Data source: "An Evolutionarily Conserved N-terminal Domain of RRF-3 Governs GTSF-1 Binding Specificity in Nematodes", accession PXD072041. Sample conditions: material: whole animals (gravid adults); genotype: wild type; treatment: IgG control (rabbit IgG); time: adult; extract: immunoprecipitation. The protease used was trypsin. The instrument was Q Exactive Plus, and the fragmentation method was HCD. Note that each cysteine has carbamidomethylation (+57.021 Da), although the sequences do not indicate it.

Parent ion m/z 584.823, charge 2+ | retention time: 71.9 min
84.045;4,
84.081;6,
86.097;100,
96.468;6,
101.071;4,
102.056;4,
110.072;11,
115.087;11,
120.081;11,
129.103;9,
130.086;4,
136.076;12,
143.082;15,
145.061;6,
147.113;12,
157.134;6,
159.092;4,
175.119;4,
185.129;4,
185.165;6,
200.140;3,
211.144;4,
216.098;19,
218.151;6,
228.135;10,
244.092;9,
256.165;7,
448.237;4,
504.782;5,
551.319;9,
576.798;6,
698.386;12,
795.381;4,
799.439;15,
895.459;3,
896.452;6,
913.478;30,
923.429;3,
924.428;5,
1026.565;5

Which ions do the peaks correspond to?
84.081 imm(K-NH3), 86.097 imm(L/I), 115.087 a2, 120.081 imm(F), 129.103 y1-H2O, 130.086 y1-NH3, 136.076 imm(Y), 143.082 b2, 147.113 y1, 157.134 int(AI-CO), 185.129 int(AI), 200.140 y2-H2O, 216.098 int(NT), 218.151 y2, 228.135 int(IN), 256.165 b3, 448.237 y8-H2O^2, 504.782 y9-H2O^2, 551.319 y5, 698.386 y6, 799.439 y7, 895.459 y8-H2O, 896.452 y8-NH3, 913.478 y8, 1026.565 y9

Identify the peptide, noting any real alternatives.
AAINTFGYIAK 99%

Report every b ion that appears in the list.
b2 and b3.

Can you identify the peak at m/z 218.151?
m/z 218.151, ion y2, the last 2 residues (AK), charge 1+.

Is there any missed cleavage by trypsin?
No missed sites.